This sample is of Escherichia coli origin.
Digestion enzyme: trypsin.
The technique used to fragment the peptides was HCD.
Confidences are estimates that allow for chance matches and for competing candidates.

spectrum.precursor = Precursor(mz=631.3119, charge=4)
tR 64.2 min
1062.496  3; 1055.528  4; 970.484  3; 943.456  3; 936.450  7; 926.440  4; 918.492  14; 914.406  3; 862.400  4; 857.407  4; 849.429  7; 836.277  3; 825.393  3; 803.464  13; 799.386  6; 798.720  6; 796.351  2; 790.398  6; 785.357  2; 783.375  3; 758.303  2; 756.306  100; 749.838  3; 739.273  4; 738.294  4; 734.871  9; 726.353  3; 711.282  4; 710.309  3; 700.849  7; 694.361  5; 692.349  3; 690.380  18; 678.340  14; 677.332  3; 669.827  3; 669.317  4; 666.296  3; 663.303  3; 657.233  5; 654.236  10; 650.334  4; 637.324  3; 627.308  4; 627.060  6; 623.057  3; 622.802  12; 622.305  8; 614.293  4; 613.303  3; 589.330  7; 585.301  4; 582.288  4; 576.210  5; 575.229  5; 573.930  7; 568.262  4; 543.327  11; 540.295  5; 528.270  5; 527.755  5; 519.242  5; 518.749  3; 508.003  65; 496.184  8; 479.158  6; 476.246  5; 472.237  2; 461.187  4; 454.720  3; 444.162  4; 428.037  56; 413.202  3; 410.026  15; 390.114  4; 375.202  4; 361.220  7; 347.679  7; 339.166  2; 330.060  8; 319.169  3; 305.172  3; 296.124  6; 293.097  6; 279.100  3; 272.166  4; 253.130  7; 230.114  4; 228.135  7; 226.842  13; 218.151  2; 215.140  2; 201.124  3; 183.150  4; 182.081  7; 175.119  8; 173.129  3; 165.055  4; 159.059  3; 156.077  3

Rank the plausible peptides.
{"KLEEHGMTQLGENHDITLDVSR": "almost certain"}

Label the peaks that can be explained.
175.12 = y1, 361.22 = y3, 476.25 = y4, 589.33 = y5, 690.38 = y6, 803.46 = y7, 918.49 = y8, 528.27 = y9(2+), 585.30 = y10(2+), 678.34 = y12(2+), 734.87 = y13(2+), 849.43 = y15(2+), 943.46 = y17(2+), 798.72 = y21(3+), 637.32 = b5, 319.17 = b5(2+), 694.36 = b6, 347.68 = b6(2+), 825.39 = b7, 413.20 = b7(2+), 926.44 = b8, 527.76 = b9(2+), 677.33 = b12(2+), 573.93 = b15(3+), 783.38 = b21(3+), 230.11 = y4-NH3(2+), 669.32 = y12-H2O(2+), 669.83 = y12-NH3(2+), 726.35 = y13-NH3(2+), 790.40 = y14-NH3(2+), 339.17 = b6-NH3(2+), 454.72 = b8-H2O(2+), 518.75 = b9-H2O(2+), 519.24 = b9-NH3(2+), 627.06 = prec-NH3(4+), 627.31 = prec-NH3(4+)+i

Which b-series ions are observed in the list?
b5, b6, b7, b8, b9, b12, b15 and b21.

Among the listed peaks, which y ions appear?
y1, y3, y4, y5, y6, y7, y8, y9, y10, y12, y13, y15, y17 and y21.

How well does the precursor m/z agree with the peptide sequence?
Calculation gives m/z 631.3131, hence an error of -1.8 ppm.

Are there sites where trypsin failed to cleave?
1, after K1.